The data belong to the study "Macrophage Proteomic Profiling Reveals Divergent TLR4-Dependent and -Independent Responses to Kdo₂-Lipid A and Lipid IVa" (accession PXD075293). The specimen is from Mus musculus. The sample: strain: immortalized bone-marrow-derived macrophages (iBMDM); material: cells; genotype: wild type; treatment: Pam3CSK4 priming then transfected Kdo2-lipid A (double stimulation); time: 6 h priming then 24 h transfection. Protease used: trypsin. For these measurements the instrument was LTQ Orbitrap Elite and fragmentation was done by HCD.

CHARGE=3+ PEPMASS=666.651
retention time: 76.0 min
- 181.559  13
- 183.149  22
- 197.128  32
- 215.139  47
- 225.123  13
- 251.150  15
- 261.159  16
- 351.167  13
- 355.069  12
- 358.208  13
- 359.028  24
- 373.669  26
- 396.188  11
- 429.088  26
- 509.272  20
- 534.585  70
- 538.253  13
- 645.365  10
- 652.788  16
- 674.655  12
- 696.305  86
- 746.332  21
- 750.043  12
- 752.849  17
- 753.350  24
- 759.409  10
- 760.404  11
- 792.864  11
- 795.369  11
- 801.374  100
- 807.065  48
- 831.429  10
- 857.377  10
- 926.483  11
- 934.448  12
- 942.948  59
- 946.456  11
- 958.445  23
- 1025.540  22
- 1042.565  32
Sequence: SFGSSHIM(+15.99)QVIYADDVGR
Assignment confidence: 0.60
Lower-ranked matches: FMYDPQTDQNIKINDR - 0.15
Marked peaks (best match):
y(7): 795.369